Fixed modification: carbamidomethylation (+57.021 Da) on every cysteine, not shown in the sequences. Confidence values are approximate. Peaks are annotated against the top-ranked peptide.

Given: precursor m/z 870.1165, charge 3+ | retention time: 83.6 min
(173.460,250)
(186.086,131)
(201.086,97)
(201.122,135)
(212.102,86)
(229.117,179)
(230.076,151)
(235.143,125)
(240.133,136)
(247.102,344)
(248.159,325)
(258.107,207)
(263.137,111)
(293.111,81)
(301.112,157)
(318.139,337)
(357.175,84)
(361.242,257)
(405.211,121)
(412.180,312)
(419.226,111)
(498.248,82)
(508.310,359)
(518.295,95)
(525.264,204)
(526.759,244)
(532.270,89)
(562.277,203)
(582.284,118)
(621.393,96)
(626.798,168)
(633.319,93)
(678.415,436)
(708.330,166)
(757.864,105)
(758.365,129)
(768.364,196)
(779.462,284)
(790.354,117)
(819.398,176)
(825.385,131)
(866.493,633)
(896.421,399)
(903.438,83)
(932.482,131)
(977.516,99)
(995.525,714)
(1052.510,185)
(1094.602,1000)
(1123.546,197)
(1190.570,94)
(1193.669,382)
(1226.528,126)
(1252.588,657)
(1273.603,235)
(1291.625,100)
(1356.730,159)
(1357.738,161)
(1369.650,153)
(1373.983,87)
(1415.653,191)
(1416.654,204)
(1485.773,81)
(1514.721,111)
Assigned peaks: 186.086: int. NA; 201.086: int. AE; 201.122: int. VE-28; 212.102: b2; 229.117: int. VE; 235.143: int. YV-28; 248.159: y2; 258.107: int. GAE; 263.137: int. YV; 293.111: int. EY; 357.175: int. VGAE; 361.242: y3; 412.180: b4; 419.226: int. TGLF; 508.310: y4; 525.264: b5; 582.284: b6; 621.393: y5; 678.415: y6; 768.364: b7; 779.462: y7; 825.385: b8; 866.493: y8; 896.421: b9; 977.516: y9-18; 1052.510: b11; 1094.602: y10; 1123.546: b12; 1193.669: y11; 1252.588: b13; 1356.730: y12; 1357.738: y12 isotope; 1415.653: b14; 1416.654: b14 isotope; 1485.773: y13; 1514.721: b15
Putative peptide: PNAEIGWGAVGAEYVVESTGLFLTK
Certainty: toss-up
Close rivals: NPAEIGWGAVGAEYVVESTGLFLTK (long shot)
Two adjacent residues could be the other way round.
Precursor neutral mass: 2607.328 Da

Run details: Conditions of this sample: organism: mouse gut microbiome with Escherichia coli spike-in; material: feces peptides spiked with E. coli peptides; treatment: 13C-labeled E. coli peptide spike-in; dose: 50 atom% 13C. For digestion, trypsin was used. Instrument: Orbitrap Fusion; fragmentation: HCD.